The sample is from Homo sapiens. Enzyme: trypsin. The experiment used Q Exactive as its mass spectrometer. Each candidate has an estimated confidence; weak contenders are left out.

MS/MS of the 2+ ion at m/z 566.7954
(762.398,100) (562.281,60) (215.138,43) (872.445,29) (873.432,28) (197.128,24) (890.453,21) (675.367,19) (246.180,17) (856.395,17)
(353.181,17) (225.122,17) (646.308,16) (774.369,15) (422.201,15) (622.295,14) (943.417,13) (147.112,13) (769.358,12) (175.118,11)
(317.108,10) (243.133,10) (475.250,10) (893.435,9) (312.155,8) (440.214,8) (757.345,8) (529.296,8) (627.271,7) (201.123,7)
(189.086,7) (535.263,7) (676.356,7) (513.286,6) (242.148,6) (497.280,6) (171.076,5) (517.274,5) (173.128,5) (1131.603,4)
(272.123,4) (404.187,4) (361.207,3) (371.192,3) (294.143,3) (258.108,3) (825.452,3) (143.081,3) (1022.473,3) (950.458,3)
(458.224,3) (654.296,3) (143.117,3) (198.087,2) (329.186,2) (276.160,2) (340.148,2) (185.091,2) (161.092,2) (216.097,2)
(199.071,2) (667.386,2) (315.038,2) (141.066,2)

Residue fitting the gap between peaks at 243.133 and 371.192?
It works out to 128.059, which fits glutamine (Q) (residue mass 128.059).

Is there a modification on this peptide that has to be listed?
Negative.

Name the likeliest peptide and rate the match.
ELQSLSNDVK 99%

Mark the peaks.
{"y7": 762.40, "y5": 562.28, "a2": 215.14, "y8-H2O": 872.45, "y8-NH3": 873.43, "y8": 890.45, "y6": 675.37, "y2": 246.18, "b3-H2O": 353.18, "b2-H2O": 225.12, "y1": 147.11, "internal SND": 317.11, "b2": 243.13, "y4": 475.25, "b4-H2O": 440.21, "internal SL": 201.12, "internal LQ": 242.15, "internal SL-CO": 173.13, "y3": 361.21, "b3": 371.19, "b4": 458.22, "internal QS-H2O": 198.09, "internal QS": 216.10}

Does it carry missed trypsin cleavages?
Count: 0.